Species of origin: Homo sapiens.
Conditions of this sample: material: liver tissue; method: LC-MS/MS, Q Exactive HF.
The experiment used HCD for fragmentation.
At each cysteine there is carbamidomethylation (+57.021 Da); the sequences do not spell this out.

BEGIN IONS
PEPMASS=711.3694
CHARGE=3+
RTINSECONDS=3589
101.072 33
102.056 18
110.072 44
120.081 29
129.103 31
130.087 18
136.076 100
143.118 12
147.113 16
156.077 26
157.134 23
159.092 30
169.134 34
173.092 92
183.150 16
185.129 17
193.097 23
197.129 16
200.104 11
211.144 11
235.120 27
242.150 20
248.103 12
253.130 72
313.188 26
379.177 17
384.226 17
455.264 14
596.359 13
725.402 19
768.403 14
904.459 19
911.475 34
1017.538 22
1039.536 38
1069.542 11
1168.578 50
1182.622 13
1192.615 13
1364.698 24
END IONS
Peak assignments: y2 (173.092), y11 (1168.578), y10 (1039.536), y8 (911.475), immonium Q (101.072), immonium W (159.092), b3 (313.188), y13 (1364.698), a2 (157.134), y7 (725.402), immonium E (102.056), b2 (185.129), b4 (384.226), b9 (768.403), b5 (455.264), y6 (596.359), internal AAG (200.104)
Rank 1: ALQAAGAGQPVEGAWERPGLPG (prob. 99%)
PTMs: none
Molecular formula: C94H146N28O29
Theoretical neutral mass: 2131.0811 Da
Explained intensity: 44%
Cleavages seen: 11 of 21
Protein's organism: Homo sapiens
Observed mass: 2131.086 Da
Order taken from the database: A1-L2, G6-Q9, P10-V11, G13-A14, R17-L20, P21-G22